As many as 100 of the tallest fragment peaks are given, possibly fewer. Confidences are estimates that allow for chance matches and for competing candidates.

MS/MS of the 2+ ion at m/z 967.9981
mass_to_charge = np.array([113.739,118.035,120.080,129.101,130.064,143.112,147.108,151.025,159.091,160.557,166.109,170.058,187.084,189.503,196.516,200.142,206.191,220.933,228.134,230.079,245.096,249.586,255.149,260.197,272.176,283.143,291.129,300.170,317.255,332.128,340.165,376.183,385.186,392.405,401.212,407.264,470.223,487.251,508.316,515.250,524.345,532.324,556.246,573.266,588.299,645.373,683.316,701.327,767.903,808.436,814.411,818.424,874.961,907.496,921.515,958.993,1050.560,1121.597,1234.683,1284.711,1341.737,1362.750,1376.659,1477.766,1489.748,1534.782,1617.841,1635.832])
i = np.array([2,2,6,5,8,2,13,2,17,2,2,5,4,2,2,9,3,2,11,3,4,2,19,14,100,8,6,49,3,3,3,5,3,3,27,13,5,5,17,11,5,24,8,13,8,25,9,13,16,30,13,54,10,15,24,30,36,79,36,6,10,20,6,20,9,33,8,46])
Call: WLTGDQLAELYHTFIK
Assignment confidence: probable, 90%
Mods: none; Chemical formula: C92H135N21O25; Calculated monoisotopic mass: 1933.9938 Da; Precursor mass error: -6.3 ppm; Bonds covered: 14 of 15; Protein match: Enolase (HPBE_LOCUS19274, A0A183GB30); Residues: 240-255; Measured neutral mass: 1933.982 Da; Stretches of unproven order: I15-K16
Peak assignments: 120.080 (immonium F) | 129.101 (y1-H2O) | 159.091 (immonium W) | 260.197 (y2) | 272.176 (a2) | 300.170 (b2) | 401.212 (b3) | 407.264 (y3) | 508.316 (y4) | 573.266 (b5) | 645.373 (y5) | 683.316 (b6-H2O) | 701.327 (b6) | 767.903 (y13 2+) | 808.436 (y6) | 814.411 (b7) | 818.424 (y14 2+) | 874.961 (y15 2+) | 921.515 (y7) | 958.993 (precursor-H2O 2+) | 1050.560 (y8) | 1121.597 (y9) | 1234.683 (y10) | 1362.750 (y11) | 1477.766 (y12) | 1534.782 (y13) | 1617.841 (y14-H2O) | 1635.832 (y14)

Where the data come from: Organism of origin: Heligmosomoides polygyrus bakeri. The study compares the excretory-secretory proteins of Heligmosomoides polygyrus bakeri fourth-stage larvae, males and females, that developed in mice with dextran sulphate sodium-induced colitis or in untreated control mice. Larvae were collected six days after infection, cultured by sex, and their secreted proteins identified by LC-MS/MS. L4 larvae collected 6 days post infection, cultured in vitro by sex; excretory-secretory proteins trypsin digested; LC-MS/MS on LTQ Orbitrap Elite (HCD); Mascot search against NCBInr Nematoda. Experimental condition: material: excretory-secretory products; time: L4 stage (6 days post infection). The protease here was trypsin. What were the spectra measured on? LTQ Orbitrap Elite.